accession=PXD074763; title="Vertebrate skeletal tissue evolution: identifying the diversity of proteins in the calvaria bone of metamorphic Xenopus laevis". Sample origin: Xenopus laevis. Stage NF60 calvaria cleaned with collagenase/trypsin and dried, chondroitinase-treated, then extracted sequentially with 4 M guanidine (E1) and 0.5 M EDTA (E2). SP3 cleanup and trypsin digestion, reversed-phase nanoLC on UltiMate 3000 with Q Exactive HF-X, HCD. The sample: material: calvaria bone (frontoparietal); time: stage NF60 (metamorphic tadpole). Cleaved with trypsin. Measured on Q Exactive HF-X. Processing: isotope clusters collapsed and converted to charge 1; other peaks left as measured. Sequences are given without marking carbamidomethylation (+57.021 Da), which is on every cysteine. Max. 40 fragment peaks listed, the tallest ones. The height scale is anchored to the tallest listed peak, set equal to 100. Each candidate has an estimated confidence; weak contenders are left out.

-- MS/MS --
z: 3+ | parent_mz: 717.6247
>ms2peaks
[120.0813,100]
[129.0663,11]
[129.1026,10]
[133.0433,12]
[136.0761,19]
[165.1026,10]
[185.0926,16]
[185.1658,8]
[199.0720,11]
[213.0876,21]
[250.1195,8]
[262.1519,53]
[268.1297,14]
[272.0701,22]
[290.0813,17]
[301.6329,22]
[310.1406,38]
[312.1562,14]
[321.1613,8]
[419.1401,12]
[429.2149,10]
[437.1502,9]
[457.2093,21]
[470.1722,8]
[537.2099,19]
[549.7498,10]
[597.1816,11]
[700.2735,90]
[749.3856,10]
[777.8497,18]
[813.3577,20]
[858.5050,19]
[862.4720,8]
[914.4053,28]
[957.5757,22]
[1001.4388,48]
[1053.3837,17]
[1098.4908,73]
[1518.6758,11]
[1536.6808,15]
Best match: ECFCPPDFPSTIYCDSR
Estimated confidence: almost certain, 99%
Modifications: only the fixed ones | Error: -1.0 ppm | Share of listed intensity explained: 78% | Backbone bonds with an ion: 10 of 16 | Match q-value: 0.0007 | From protein: LRRNT domain-containing protein (prelp.S, A0A974HVP4) | Residues: 67-83
Identified fragments: y2 (262.1519), y4 (537.2099), y5 (700.2735), y6 (813.3577), y7 (914.4053), y8 (1001.4388), y9 (1098.4908), y9^2+ (549.7498), y13^2+ (777.8497), b2 (290.0813), b3 (437.1502), b4 (597.1816), b8 (1053.3837), y13-H2O (1536.6808), b2-H2O (272.0701), b3-H2O (419.1401), int PS (185.0926), int PD (213.0876), int PPD (310.1406), int PPDF (457.2093), int CPPD (470.1722), imm F (120.0813), imm C(cam) (133.0433), imm Y (136.0761)